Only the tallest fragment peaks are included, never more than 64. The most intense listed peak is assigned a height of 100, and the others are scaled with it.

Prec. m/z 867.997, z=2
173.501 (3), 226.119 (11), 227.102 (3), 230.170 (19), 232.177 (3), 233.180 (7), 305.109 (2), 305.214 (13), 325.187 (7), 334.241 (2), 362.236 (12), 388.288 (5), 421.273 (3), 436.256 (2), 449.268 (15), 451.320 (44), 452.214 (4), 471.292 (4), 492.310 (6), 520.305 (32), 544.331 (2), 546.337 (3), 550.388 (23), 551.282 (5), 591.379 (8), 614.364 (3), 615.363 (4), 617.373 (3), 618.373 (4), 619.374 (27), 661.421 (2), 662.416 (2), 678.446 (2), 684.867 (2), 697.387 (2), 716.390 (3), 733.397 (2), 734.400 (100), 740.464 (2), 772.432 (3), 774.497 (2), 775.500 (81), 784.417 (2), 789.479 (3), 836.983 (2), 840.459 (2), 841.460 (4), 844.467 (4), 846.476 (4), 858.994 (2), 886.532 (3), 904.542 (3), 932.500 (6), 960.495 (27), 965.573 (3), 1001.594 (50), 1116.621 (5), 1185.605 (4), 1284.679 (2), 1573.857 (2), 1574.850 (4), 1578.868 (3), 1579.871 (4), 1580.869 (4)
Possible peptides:
1) (+304.21)-GSAVDPEPQVK(+304.21) 0.99
Theoretical neutral mass: 1733.9809 Da; Bond coverage: 10 of 10; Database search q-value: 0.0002; Source protein: Heterochromatin protein 1-binding protein 3 (Hp1bp3, Q6P747); Residues: 246-256; Species: Rattus norvegicus; Observed mass: 1733.979 Da
Matched peaks:
451.320 → y1 +K(+304.21)
550.388 → y2 +V
678.446 → y3 +Q
775.500 → y4 +P
904.542 → y5 +E
1001.594 → y6 +P
1116.621 → y7 +D
362.236 → b1 +(+304.21)-G
449.268 → b2 +S
520.305 → b3 +A
619.374 → b4 +V
734.400 → b5 +D
960.495 → b7 +PE
1185.605 → b9 +PQ
1284.679 → b10 +V
661.421 → y3-NH3
886.532 → y5-H2O
716.390 → b5-H2O
334.241 → a1
421.273 → a2
492.310 → a3
591.379 → a4
932.500 → a7
858.994 → parent-H2O++
226.119 → internal-PQ
227.102 → internal-PE
325.187 → internal-PQV
452.214 → internal-PEPQ
551.282 → internal-PEPQV
305.214 → intact tag

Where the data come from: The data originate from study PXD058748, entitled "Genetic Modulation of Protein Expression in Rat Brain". Source organism: Rattus norvegicus. Recorded for this sample: material: whole brain. Protease: trypsin. Tandem mass spectra were obtained on Orbitrap Fusion by means of HCD fragmentation.